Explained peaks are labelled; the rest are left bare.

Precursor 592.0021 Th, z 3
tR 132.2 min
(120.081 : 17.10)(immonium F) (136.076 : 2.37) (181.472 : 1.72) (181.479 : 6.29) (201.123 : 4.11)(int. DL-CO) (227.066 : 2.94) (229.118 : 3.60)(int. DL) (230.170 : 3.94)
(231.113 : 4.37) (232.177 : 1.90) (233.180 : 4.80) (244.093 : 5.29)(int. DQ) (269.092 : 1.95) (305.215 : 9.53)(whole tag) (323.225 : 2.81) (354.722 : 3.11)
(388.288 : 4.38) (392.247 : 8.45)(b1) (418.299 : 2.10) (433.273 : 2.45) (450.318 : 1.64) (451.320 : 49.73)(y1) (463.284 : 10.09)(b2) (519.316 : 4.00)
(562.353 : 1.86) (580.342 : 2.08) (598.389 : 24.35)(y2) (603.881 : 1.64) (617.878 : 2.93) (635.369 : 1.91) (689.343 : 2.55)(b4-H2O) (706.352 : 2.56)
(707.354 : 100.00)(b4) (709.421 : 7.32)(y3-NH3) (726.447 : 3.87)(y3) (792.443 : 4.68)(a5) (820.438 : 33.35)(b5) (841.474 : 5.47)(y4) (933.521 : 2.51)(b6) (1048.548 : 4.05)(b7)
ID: [TMTpro]-SAEDLLDQFK[TMTpro], 0.99
Modified residues: a TMTpro tag on the N-terminus and a TMTpro tag on K10
Molecular formula: C67[13C]14H130N14[15N]4O25
Error: +2.2 ppm
Bonds covered: 8 of 9
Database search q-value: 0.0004
Source protein: Cytoplasmic dynein 2 heavy chain 1 (Dync2h1, Q45VK7)
Residues the ladder does not order: E3-D4

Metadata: Species listed for the study: Homo sapiens and Mus musculus. Sample details: run type: fraction series; material: hippocampus; tmt channels: wild type and Crbn knockout mice (4 each); fraction: 7. Proteolysis was carried out with trypsin. Instrument and fragmentation method: Orbitrap Eclipse, HCD.